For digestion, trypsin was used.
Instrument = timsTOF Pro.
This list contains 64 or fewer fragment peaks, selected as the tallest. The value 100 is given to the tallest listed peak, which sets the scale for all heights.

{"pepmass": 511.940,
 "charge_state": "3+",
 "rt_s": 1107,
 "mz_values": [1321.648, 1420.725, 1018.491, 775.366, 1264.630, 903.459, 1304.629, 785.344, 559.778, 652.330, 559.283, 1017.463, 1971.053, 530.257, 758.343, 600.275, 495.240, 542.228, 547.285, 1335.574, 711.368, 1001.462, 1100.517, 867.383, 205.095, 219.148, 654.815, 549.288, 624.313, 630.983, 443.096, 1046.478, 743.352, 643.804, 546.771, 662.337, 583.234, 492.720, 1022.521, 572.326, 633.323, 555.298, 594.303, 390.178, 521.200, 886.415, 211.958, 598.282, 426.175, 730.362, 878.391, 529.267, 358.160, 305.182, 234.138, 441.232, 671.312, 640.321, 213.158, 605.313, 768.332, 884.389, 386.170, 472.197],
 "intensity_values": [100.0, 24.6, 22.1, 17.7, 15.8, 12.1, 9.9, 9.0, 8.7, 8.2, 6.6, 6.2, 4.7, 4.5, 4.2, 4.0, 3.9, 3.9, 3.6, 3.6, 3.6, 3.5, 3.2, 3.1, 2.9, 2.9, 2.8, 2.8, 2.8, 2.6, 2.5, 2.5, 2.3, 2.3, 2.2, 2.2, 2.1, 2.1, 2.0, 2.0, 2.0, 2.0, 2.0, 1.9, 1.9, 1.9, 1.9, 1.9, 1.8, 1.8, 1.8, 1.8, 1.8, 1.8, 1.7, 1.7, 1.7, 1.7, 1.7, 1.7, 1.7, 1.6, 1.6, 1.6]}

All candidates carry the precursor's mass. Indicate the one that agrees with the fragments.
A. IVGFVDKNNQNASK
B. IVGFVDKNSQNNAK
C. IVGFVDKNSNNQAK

Answer A: IVGFVDKNNQNASK.

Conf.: 99%
Interpreted peaks:
ion	m/z
GF internal	205.095
b2	213.158
y3	305.182
y5-18	529.267
y5-17	530.257
y5	547.285
b10-18^2	549.288
y10^2	559.283
y11-17^2	624.313
y12-18^2	652.330
y7-17	758.343
y7	775.366
y8	903.459
y9-17	1001.462
y9	1018.491
y10-17	1100.517
y11	1264.630
y12-17	1304.629
y12	1321.648
y13	1420.725